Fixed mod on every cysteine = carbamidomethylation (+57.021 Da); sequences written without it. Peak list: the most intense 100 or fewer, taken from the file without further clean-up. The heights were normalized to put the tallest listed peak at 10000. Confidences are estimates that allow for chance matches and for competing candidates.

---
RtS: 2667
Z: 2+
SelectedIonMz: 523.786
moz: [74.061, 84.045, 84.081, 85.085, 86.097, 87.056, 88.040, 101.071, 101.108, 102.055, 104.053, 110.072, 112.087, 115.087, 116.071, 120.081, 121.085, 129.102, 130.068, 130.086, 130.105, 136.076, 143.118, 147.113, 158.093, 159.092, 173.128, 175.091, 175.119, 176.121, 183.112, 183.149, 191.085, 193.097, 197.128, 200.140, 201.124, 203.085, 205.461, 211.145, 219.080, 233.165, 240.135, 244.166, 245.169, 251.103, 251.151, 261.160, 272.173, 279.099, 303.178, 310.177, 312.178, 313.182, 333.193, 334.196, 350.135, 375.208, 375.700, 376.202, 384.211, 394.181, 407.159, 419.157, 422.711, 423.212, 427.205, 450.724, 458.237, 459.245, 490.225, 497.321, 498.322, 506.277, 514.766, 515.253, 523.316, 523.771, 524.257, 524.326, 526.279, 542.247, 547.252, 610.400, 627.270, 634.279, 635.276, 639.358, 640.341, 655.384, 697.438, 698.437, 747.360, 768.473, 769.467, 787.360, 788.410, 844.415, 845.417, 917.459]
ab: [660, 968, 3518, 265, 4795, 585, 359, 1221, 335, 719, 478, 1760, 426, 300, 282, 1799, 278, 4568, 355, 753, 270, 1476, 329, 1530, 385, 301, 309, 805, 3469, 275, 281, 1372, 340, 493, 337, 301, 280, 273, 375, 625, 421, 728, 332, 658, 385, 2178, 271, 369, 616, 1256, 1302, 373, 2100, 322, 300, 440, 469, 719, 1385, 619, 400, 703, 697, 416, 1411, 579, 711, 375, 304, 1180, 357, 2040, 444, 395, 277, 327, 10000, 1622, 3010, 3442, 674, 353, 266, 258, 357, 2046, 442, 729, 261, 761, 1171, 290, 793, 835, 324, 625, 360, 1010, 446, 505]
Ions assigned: 84.08 immonium K-NH3, 85.09 immonium K-NH3 M+1, 86.10 immonium L/I, 88.04 a1, 101.11 immonium K, 112.09 immonium R-NH3, 136.08 immonium Y, 158.09 y1-NH3, 175.12 y1, 176.12 y1 M+1, 251.10 a2, 279.10 b2, 350.14 b3, 419.16 b4-H2O, 497.32 y4, 498.32 y4 M+1, 610.40 y5, 697.44 y6, 698.44 y6 M+1, 768.47 y7
ID: DYASLPPKR
Assignment confidence: near certain, 99%
PTMs: none; Molecular formula: C47H75N13O14; Theoretical neutral mass: 1045.5556 Da; Matched intensity: 26%; Bond coverage: 5 of 8

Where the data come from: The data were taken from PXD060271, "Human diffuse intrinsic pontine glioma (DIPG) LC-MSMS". Species sampled: Homo sapiens. The study examines how H3.3K27M oncohistones drive CREB5/ID1 expression to sustain stem-like states in diffuse intrinsic pontine glioma (DIPG) cells, and how CREB5 works with the chromatin remodeler BRG1. This dataset is an anti-Flag immunoprecipitation mass spectrometry experiment in DIPG cells, comparing a Flag-tagged bait with an empty vector control. Proteins were cut into peptides with trypsin. The instrument was Q Exactive HF, and the fragmentation method was HCD.